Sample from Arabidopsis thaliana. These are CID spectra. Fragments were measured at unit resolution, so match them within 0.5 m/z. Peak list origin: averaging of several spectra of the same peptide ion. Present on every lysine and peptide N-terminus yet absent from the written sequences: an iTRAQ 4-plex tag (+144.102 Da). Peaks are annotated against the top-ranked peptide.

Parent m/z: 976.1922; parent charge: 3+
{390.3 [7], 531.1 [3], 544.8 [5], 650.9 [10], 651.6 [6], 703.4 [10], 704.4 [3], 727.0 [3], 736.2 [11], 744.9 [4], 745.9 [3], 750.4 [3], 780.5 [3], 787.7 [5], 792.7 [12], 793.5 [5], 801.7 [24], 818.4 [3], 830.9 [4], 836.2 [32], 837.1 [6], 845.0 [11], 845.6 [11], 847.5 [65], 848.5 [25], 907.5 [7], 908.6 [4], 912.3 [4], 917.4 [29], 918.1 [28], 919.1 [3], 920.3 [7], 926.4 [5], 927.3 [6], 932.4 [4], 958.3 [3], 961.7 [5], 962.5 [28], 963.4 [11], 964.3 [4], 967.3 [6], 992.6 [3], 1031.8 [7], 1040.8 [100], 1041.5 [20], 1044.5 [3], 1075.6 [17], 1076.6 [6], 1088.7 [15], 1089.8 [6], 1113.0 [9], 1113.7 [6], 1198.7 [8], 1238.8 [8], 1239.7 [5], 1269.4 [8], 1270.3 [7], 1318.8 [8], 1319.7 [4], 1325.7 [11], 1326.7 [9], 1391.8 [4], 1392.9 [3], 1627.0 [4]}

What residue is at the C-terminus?
Lysine, i.e. K.

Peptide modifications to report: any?
No modifications to list.

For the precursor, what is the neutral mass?
With 1.00728 as the proton mass, (m/z − 1.00728) × 3 = 2925.555 Da.

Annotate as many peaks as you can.
390.3 y2 | 544.8 b8²⁺ | 650.9 b10²⁺ | 703.4 b6 | 704.4 b6 13C | 736.2 b12-H2O²⁺ or y18-H2O³⁺ | 744.9 b12²⁺ | 750.4 y6 | 792.7 b13-H2O²⁺ | 801.7 b13²⁺ | 836.2 b14-H2O²⁺ | 845.0 b14²⁺ | 847.5 y7 | 848.5 y7 13C | 917.4 b15-H2O²⁺ | 920.3 y16²⁺ | 962.5 y8 | 963.4 y8 13C | 1040.8 b17²⁺ | 1075.6 y9 | 1076.6 y9 13C | 1088.7 b8 | 1089.8 b8 13C | 1113.0 y18²⁺ | 1198.7 y20²⁺ | 1238.8 y10 | 1239.7 y10 13C | 1269.4 b22²⁺ | 1318.8 b23²⁺ | 1325.7 y11 | 1326.7 y11 13C | 1627.0 y14

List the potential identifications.
SISVGDKLPDSTLSYLDPSTGDVK
P(correct): 0.99